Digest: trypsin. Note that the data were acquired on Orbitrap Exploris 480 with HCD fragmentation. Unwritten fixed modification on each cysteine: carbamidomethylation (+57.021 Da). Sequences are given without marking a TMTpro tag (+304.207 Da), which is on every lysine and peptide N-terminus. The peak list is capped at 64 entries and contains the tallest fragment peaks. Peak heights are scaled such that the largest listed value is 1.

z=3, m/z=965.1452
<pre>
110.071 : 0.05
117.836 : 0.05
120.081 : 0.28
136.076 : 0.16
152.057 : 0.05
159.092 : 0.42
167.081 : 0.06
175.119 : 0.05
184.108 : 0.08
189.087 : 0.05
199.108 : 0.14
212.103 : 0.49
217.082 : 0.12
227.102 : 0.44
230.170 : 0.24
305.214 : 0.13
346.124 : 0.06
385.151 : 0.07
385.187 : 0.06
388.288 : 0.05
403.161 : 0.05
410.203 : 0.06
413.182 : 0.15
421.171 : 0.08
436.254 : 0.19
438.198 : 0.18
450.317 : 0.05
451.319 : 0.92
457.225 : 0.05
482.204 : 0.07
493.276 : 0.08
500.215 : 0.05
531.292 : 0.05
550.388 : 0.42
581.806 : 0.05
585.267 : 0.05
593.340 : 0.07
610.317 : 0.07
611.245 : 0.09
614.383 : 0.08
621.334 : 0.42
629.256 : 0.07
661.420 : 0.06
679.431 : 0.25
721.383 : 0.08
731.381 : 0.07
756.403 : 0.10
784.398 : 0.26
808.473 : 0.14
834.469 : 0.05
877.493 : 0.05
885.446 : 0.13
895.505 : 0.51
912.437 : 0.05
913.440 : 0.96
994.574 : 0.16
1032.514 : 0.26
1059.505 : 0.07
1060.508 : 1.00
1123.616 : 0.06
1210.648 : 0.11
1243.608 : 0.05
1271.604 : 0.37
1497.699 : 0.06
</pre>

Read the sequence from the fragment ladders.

The precursor ion at m/z 965.1452 carries charge 3+, so its neutral mass is 2892.414 Da.

With water plus a proton (19.018) as the starting point, the y ladder from the C-terminus reads:
y1 451.319: +432.301 = K(+304.21)
y2 550.388: +99.069 = V
y3 679.431: +129.043 = E
y4 808.473: +129.042 = E
y5 895.505: +87.032 = S
y6 994.574: +99.069 = V
y7 1123.616: +129.042 = E
y8 1210.648: +87.032 = S
Subtracting the last y ion from MH+: 1682.77 = a gap (residues unknown)

b ladder, starting at 1.007 for a proton, read from the N-terminus:
b1 436.254: +435.247 = M with the terminal +304.21
b2 493.276: +57.022 = G
b3 621.334: +128.058 = Q
b4 784.398: +163.064 = Y
b5 913.440: +129.042 = E
b6 1060.508: +147.068 = F
b8 1271.604: +211.096 = a mass that would fit N + P
b10 1497.699: +226.095 = a mass that would fit E + P

Between the cleavages of b 1497.699 and y 1210.648, by the precursor mass: 186.08 = W

Reading, N- to C-terminus: MGQYEF(211.096 Da)(226.095 Da)WSEVSEEVK (unresolved stretches are given as masses).

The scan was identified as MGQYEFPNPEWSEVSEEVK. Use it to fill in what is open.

211.096 Da is PN, whose residues add up to 211.096.
226.095 Da is PE, whose residues add up to 226.095.
Calculated mass 2892.414 Da; observed 2892.414 Da.

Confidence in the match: 99%
Annotation:
- immonium F, 120.081
- immonium Y, 136.076
- immonium W, 159.092
- int PN-CO, 184.108
- int SE-CO, 189.087
- int PE-CO, 199.108
- int PN, 212.103
- int SE, 217.082
- int PE, 227.102
- intact tag, 305.214
- int SEE, 346.124
- int EWS-H2O, 385.151
- int EWS, 403.161
- int PEW, 413.182
- int QYE, 421.171
- b1, 436.254
- int PNPE, 438.198
- y1, 451.319
- b2, 493.276
- int PEWS, 500.215
- y2, 550.388
- a3, 593.340
- b3, 621.334
- int PEWSE, 629.256
- y3-H2O, 661.420
- y3, 679.431
- a4, 756.403
- b4, 784.398
- y4, 808.473
- y5-H2O, 877.493
- a5, 885.446
- y5, 895.505
- b5, 913.440
- y6, 994.574
- a6, 1032.514
- b6, 1060.508
- y7, 1123.616
- y8, 1210.648
- a8, 1243.608
- b8, 1271.604
- b10, 1497.699